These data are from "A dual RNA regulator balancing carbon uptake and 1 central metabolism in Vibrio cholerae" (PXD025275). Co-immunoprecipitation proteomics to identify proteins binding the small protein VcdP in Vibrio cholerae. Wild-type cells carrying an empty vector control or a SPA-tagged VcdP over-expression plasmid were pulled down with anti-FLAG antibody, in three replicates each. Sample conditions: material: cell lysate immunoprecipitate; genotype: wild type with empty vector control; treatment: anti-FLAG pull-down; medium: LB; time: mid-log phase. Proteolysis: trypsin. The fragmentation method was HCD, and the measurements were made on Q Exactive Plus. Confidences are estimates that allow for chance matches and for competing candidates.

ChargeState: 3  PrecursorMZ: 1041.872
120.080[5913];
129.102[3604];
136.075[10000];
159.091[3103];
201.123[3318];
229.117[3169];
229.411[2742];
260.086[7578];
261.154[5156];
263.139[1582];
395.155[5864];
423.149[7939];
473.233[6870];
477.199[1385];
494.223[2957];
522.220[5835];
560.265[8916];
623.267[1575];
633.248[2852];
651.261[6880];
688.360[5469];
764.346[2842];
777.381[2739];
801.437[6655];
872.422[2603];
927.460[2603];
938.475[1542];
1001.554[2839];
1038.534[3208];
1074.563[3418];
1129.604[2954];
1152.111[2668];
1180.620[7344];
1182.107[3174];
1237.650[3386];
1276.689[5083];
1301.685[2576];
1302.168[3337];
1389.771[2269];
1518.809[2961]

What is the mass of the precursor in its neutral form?
Subtract 1.00728 from the m/z and multiply the result by 3: 3122.594 Da.

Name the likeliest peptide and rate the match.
{"SGDYVEIGGVAGSVDSIQIFQTVLKSPDNK": "firm, 99%"}

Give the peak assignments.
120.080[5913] immonium F;
129.102[3604] y(1)-H2O;
136.075[10000] immonium Y;
159.091[3103] none;
201.123[3318] int(SI);
229.117[3169] int(VE);
229.411[2742] none;
260.086[7578] b(3);
261.154[5156] y(2);
263.139[1582] int(YV);
395.155[5864] a(4);
423.149[7939] b(4);
473.233[6870] y(4);
477.199[1385] none;
494.223[2957] a(5);
522.220[5835] b(5);
560.265[8916] y(5);
623.267[1575] a(6);
633.248[2852] b(6)-H2O;
651.261[6880] b(6);
688.360[5469] y(6);
764.346[2842] b(7);
777.381[2739] none;
801.437[6655] y(7);
872.422[2603] none;
927.460[2603] none;
938.475[1542] none;
1001.554[2839] y(9);
1038.534[3208] y(19)++;
1074.563[3418] none;
1129.604[2954] y(10);
1152.111[2668] y(22)++;
1180.620[7344] y(23)++;
1182.107[3174] none;
1237.650[3386] none;
1276.689[5083] y(11);
1301.685[2576] y(25)++;
1302.168[3337] none;
1389.771[2269] y(12);
1518.809[2961] none

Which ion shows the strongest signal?
The signal at m/z 136.075 is annotated immonium Y: the immonium ion of tyrosine.

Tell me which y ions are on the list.
y2, y4, y5, y6, y7, y9, y10, y11, y12, y19, y22, y23 and y25.